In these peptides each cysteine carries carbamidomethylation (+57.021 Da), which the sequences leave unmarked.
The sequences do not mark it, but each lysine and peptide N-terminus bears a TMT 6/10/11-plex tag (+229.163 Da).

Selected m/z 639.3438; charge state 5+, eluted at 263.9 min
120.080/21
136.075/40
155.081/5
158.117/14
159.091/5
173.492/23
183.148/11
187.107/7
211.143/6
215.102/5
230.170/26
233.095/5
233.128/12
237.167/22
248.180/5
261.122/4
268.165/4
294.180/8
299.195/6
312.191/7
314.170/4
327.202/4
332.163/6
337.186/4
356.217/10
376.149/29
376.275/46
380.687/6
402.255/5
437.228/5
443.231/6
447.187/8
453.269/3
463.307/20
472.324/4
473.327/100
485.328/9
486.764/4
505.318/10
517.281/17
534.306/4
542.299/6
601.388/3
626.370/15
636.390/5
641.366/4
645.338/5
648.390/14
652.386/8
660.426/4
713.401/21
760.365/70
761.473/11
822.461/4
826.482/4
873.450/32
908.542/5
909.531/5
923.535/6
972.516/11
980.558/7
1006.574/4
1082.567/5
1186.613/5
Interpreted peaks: [(136.075, "imm. Y"), (183.148, "internal PL-CO"), (187.107, "internal VD-CO"), (211.143, "internal PL"), (215.102, "internal VD"), (230.170, "intact tag"), (233.095, "internal TM"), (233.128, "internal PY-CO"), (237.167, "y2++"), (261.122, "internal PY"), (294.180, "internal PLT-H2O"), (312.191, "internal PLT"), (314.170, "internal VVD"), (332.163, "internal TMV"), (376.149, "internal PYD"), (376.275, "y1"), (402.255, "b2"), (443.231, "internal PLTM"), (447.187, "internal PYDA"), (473.327, "y2"), (517.281, "b3"), (542.299, "internal PLTMV"), (636.390, "y3"), (641.366, "internal PLTMVV"), (645.338, "b4"), (760.365, "b5"), (822.461, "y5"), (873.450, "b6"), (972.516, "b7"), (1082.567, "y7"), (1186.613, "b9")]
Possible peptides:
1) TADQDLVVDVGQPLTMVVPYDAYPK [almost certain]
Formula: C139[13C]8H232N30[15N]2O44S
Error: -0.1 ppm
Intensity explained: 65%
Backbone bonds with an ion: 12 of 24
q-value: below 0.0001
Measured neutral mass: 3191.683 Da

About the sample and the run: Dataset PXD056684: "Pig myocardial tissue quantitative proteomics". Material from Sus scrofa domesticus was analysed. Conditions of this sample: strain: Large White; material: myocardial tissue. The enzyme used for digestion was trypsin. Instrument: Orbitrap Fusion (fragmentation by HCD).